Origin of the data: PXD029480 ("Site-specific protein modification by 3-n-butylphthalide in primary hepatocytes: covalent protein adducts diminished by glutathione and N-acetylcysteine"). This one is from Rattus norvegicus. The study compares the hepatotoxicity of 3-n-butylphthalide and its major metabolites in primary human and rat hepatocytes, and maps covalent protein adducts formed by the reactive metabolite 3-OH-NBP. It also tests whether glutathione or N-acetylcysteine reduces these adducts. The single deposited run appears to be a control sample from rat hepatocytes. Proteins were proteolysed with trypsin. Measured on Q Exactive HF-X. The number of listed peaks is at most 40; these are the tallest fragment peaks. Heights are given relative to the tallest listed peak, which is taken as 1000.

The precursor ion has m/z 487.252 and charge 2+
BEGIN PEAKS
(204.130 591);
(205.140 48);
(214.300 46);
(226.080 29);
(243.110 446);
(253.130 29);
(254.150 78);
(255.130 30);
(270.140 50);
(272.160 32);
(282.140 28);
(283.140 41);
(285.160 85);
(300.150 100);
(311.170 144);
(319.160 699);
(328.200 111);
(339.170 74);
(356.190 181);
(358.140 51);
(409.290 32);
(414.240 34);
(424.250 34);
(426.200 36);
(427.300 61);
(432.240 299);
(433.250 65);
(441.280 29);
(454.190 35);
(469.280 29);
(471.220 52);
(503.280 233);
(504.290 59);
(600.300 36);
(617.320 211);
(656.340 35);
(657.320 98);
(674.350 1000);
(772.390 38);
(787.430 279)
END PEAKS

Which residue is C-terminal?
Lysine (K).

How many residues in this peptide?
10 residues long.

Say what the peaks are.
int GNA = 243.110; a3 = 272.160; b3-H2O = 282.140; b3 = 300.150; y3 = 319.160; b4-H2O = 339.170; int ALGN = 356.190; y4-H2O = 414.240; y4 = 432.240; b5-NH3 = 454.190; b5 = 471.220; y5 = 503.280; y6-NH3 = 600.300; y6 = 617.320; y7-H2O = 656.340; y7-NH3 = 657.320; y7 = 674.350; y8 = 787.430

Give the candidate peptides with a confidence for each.
DALGNAIDGK
Confidence in the match: firm, 99%

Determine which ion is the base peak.
m/z 674.350 is identified as y7, representing the last 7 residues (GNAIDGK), charge 1+.

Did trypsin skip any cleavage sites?
Missed sites: 0.

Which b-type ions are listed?
b3 and b5.

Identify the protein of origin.
ATP synthase F(1) complex subunit alpha, mitochondrial (Atp5f1a, P15999), residues 152 to 161; number of other genes with the same peptide: 1.